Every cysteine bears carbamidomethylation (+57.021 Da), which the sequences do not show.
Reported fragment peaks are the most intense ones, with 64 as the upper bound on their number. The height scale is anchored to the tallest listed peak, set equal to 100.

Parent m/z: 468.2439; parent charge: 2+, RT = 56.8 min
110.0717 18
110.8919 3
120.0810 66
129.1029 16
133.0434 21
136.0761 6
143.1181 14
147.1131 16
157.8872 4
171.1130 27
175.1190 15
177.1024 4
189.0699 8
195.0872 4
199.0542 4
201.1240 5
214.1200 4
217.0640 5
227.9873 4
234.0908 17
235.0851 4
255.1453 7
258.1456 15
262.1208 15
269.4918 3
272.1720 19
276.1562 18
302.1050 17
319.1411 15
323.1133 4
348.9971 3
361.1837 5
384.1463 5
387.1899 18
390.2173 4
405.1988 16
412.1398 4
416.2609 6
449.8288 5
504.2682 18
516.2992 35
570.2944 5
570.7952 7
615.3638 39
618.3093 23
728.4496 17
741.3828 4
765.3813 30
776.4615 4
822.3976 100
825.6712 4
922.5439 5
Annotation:
m/z 147.1131: y_1
m/z 276.1562: y_2
m/z 405.1988: y_3
m/z 504.2682: y_4
m/z 618.3093: y_5
m/z 765.3813: y_6
m/z 822.3976: y_7
m/z 171.1130: b_2
m/z 129.1029: y_1-18
m/z 258.1456: y_2-18
m/z 387.1899: y_3-18
m/z 143.1181: a_2
m/z 214.1200: internal NV
m/z 262.1208: internal FN
m/z 319.1411: internal GFN
m/z 120.0810: imm(F)
Possible sequences:
1. LGFNVEEK (prob. 99%)
PTMs: none
Molecular formula: C42H66N10O14
Theoretical neutral mass: 934.4760 Da
Mass error: -2.9 ppm
Intensity explained: 56%
Bonds covered: 7 of 7
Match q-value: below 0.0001
Protein: Phenylalanine--tRNA ligase beta subunit (pheT, A0A3Q8C9C8)
Protein positions: 440-447
Species: Liquorilactobacillus hordei
Precursor neutral mass: 934.473 Da

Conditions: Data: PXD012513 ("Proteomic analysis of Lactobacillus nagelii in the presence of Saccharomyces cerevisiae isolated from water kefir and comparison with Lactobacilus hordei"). Label-free proteomics of water kefir lactic acid bacteria (Lactobacillus nagelii and Lactobacillus hordei) grown alone or in co-culture with Saccharomyces cerevisiae, to predict metabolic exchange between bacteria and yeast. Cultures were grown in water kefir medium for 10 h in triplicate; this dataset holds a single-culture L. hordei run. Conditions of this sample: organism: Liquorilactobacillus hordei; strain: TMW 1.1822; material: whole culture cells; treatment: none (single culture); time: 10 hour; medium: water kefir medium. Enzyme used for proteolysis: trypsin. Spectra from Q Exactive HF, fragmentation method HCD.